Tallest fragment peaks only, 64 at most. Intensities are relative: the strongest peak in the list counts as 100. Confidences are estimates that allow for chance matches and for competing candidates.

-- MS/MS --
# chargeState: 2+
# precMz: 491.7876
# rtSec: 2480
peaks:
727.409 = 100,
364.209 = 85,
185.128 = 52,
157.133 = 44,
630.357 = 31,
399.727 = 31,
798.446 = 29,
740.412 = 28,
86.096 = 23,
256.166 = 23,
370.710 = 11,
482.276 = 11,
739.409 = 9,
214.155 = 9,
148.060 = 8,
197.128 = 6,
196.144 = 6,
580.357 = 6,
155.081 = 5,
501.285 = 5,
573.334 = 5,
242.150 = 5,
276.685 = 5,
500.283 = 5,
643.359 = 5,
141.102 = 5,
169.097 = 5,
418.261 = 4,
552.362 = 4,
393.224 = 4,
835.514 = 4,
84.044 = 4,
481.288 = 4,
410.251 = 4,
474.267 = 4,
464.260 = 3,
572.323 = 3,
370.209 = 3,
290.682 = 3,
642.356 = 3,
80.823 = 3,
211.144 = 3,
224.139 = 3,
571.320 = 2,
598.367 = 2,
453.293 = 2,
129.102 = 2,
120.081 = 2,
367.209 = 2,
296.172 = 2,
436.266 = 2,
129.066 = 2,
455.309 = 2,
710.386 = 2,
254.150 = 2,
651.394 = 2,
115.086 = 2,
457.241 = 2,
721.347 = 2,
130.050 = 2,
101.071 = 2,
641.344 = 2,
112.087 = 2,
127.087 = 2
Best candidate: ALAPGVRAVE
Reliability: 99%
Chemical formula: C43H75N13O13; Error: -0.1 ppm; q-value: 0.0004; Protein match: E3 ubiquitin-protein ligase RNF114 (RNF114, Q9Y508); Protein positions: 70-79; Organism: Homo sapiens
Ion assignments: 84.044 -> Imm-E-H2O; 86.096 -> Imm-L/I; 112.087 -> Imm-R-NH3; 127.087 -> PG-CO internal; 130.050 -> y1-H2O; 141.102 -> AP-CO internal; 148.060 -> y1; 155.081 -> PG internal; 157.133 -> a2; 169.097 -> AP internal; 185.128 -> b2; 254.150 -> PGV internal; 256.166 -> b3; 364.209 -> y7++; 399.727 -> y8++; 410.251 -> PGVR internal; 418.261 -> b9++; 457.241 -> y4-NH3; 474.267 -> y4; 481.288 -> PGVRA internal; 573.334 -> y5; 580.357 -> PGVRAV internal; 630.357 -> y6; 710.386 -> y7-NH3; 727.409 -> y7; 798.446 -> y8; 835.514 -> b9

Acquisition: The sample originates from Homo sapiens. The sample: run type: fraction series; strain: SK-N-MC expressing HLA-A*02:01; material: cells; health: Ewing sarcoma; treatment: interferon gamma; dose: 100 IU/mL; time: 24 h; extract: HLA class I peptides (bb7.2 immunoprecipitation); fraction: 3. Digestion protocol: none (no protease). Data were collected with HCD fragmentation on Orbitrap Fusion.